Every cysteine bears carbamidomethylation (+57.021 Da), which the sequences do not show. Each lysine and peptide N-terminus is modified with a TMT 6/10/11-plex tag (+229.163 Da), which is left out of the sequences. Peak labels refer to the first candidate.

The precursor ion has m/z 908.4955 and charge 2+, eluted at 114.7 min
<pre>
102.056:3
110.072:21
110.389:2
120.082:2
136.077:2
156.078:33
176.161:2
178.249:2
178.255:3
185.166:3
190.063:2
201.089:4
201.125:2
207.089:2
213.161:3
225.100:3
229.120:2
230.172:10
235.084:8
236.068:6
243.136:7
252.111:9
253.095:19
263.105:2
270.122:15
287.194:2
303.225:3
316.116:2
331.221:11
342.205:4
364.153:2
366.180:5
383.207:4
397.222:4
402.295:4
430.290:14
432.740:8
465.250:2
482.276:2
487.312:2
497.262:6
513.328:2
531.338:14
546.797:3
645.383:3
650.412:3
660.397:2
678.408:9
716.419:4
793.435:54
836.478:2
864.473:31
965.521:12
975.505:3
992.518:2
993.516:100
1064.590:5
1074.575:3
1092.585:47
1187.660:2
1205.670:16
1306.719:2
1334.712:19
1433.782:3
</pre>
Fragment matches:
* 156.078 = y1
* 270.122 = y2
* 383.207 = y3
* 482.276 = y4
* 331.221 = b1
* 430.290 = b2
* 531.338 = b3
* 678.408 = b4
* 793.435 = b5
* 864.473 = b6
* 993.516 = b7
* 1092.585 = b8
* 1205.670 = b9
* 1334.712 = b10
* 1433.782 = b11
* 252.111 = y2-18
* 253.095 = y2-17
* 366.180 = y3-17
* 465.250 = y4-17
* 513.328 = b3-18
* 660.397 = b4-18
* 975.505 = b7-18
* 1074.575 = b8-18
* 1187.660 = b9-18
* 303.225 = a1
* 402.295 = a2
* 650.412 = a4
* 836.478 = a6
* 965.521 = a7
* 1064.590 = a8
* 1306.719 = a10
* 185.166 = VL-28 internal
* 201.089 = AE internal
* 201.125 = VT internal
* 213.161 = VL internal
* 229.120 = EV internal
* 243.136 = LE internal
* 263.105 = FD internal
* 316.116 = DAE internal
* 342.205 = EVL internal
* 364.153 = TFD internal
* 102.056 = immonium E
* 110.072 = immonium H
* 120.082 = immonium F
* 230.172 = cleaved tag
Proposed peptides:
1) TVTFDAEVLEVINH, confident, 99%
Chemical formula: C79[13C]4H131N18[15N]O26; Error: +8.1 ppm; Explained intensity: 89%; Backbone bonds with an ion: 13 of 13; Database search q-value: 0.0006; Species: Desulfitobacterium hafniense; Termini: one end was not made by the enzyme

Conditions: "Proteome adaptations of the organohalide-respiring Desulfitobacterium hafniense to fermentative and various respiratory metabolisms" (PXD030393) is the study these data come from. The sample under study is from Desulfitobacterium hafniense DCB-2. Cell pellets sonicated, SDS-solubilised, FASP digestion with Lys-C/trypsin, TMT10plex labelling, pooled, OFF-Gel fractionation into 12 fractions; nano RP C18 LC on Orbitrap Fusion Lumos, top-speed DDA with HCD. The sample: strain: DCB-2; material: cells; extract: OFF-Gel peptide fraction; fraction: 01. Proteins were proteolysed with trypsin. Instrument = Orbitrap Fusion Lumos; fragmentation = HCD.